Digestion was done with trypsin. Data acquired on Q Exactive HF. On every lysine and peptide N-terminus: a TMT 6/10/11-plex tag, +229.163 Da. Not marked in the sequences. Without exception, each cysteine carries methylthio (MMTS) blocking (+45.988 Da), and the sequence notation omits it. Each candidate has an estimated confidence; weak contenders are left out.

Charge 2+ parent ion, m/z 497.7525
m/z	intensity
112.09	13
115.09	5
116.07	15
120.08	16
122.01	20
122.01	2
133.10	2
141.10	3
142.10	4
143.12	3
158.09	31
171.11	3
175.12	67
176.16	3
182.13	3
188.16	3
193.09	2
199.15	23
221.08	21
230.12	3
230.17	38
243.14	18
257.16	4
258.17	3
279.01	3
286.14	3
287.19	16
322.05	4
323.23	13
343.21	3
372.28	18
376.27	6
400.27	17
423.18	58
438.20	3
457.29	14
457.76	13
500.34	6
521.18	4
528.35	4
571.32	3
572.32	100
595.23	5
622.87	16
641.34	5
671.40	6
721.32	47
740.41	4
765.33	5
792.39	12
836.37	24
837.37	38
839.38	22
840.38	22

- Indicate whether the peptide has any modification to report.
  Nope.

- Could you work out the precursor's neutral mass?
  The calculation (m/z − 1.00728) × 2 returns 993.490 Da.

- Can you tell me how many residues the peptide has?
  Residue count: 7.

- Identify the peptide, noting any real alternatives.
  GIGDCVR
Match confidence: 0.95

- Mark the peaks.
    112.09 imm R-NH3
  143.12 internal IG-CO
  158.09 y1-NH3
  171.11 internal IG
  175.12 y1
  230.17 tag ion
  257.16 y2-NH3
  286.14 internal IGD
  287.19 b1
  322.05 internal GDC
  372.28 a2
  400.27 b2
  423.18 y3
  457.29 b3
  521.18 y4-NH3
  572.32 b4
  595.23 y5
  721.32 b5

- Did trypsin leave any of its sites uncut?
  Count: 0.

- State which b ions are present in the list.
  b1, b2, b3, b4 and b5.